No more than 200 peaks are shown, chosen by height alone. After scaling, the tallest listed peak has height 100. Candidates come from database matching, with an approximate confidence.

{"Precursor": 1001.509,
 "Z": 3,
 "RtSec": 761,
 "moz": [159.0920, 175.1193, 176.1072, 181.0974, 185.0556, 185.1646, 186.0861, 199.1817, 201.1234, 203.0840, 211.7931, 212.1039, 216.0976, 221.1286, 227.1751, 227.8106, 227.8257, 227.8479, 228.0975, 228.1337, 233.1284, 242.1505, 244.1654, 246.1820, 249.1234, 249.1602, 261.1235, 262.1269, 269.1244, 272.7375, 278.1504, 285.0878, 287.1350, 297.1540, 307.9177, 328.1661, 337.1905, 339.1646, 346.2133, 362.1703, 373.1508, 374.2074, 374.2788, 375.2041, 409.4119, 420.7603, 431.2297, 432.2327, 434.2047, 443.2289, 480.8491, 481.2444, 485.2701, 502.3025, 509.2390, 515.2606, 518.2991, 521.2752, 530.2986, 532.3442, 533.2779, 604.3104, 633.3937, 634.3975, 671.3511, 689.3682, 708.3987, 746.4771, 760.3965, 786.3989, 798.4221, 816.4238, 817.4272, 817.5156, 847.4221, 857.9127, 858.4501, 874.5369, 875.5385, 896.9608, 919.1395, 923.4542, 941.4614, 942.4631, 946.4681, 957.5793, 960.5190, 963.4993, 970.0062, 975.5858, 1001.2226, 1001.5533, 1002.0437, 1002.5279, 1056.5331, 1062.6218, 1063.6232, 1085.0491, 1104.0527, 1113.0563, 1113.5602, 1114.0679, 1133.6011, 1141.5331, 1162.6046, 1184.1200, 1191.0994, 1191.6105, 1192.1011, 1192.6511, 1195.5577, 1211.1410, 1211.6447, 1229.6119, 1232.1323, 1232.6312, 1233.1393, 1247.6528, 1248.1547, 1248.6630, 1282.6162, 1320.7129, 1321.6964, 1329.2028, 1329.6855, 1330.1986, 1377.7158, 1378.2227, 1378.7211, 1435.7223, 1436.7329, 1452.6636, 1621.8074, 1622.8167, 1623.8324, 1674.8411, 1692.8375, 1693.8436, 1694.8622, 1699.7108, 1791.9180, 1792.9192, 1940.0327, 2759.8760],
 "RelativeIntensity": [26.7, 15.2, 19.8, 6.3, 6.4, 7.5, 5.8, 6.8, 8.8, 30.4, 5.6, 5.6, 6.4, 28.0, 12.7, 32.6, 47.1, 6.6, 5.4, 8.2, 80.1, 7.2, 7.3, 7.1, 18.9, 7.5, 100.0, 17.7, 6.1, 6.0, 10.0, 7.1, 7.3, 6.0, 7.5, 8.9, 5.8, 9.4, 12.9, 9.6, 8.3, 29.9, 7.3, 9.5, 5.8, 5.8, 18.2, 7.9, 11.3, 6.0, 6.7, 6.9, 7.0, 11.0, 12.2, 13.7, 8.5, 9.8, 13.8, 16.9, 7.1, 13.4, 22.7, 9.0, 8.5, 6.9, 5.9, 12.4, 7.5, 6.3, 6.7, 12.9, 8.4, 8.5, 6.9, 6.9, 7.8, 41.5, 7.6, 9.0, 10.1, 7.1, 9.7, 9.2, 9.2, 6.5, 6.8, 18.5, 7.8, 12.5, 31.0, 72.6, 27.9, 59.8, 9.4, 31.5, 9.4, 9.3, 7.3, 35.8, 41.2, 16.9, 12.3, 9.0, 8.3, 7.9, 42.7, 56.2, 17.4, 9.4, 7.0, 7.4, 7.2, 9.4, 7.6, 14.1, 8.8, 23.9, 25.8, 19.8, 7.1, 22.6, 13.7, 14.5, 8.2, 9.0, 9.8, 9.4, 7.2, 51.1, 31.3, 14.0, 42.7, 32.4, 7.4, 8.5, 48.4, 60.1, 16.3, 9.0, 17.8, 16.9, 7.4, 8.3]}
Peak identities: 246.1820: y2; 374.2788: y3; 532.3442: y5; 633.3937: y6; 746.4771: y7; 817.5156: y8; 874.5369: y9; 975.5858: y10; 1062.6218: y11; 1320.7129: y13; 1435.7223: y14; 1621.8074: y15; 1692.8375: y16; 1791.9180: y17; 970.0062: y18(2+); 1113.0563: y22(2+); 1162.6046: y23(2+); 1191.0994: y24(2+); 1247.6528: y25(2+); 1329.2028: y26(2+); 1377.7158: y27(2+); 249.1234: b2; 509.2390: b4; 957.5793: y10-H2O; 1674.8411: y16-H2O; 1104.0527: y22-H2O(2+); 328.1661: b3-H2O; 604.3104: b5-H2O; 760.3965: b7-H2O; 221.1286: a2; 481.2444: a4; 216.0976: internal GGT; 242.1505: internal GAL; 287.1350: internal GGTA; 362.1703: internal TPY; 373.1508: internal AWD; 374.2074: internal PYI; 431.2297: internal PYIG; 530.2986: internal PYIGV; 159.0920: immonium W; 432.2327: internal PYIG+i; 634.3975: y6+i; 875.5385: y9+i; 1063.6232: y11+i; 1113.5602: y22(2+)+i; 1114.0679: y22(2+)+2i; 1191.6105: y24(2+)+i; 1248.1547: y25(2+)+i; 1248.6630: y25(2+)+2i; 1378.2227: y27(2+)+i; 1378.7211: y27(2+)+2i; 1436.7329: y14+i; 1622.8167: y15+i; 1623.8324: y15+2i; 1693.8436: y16+i; 1792.9192: y17+i
Assignment: FTPYIGVGGTAFVAWDEESTGALTGTKVK
Match probability: 98%
Other candidates: none found
Molecular formula: C138H208N32O43
Monoisotopic mass: 3001.5073 Da
Matched intensity: 48%
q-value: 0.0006

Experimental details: The peptides come from proteins digested with trypsin. Spectrometer: Orbitrap Exploris 240.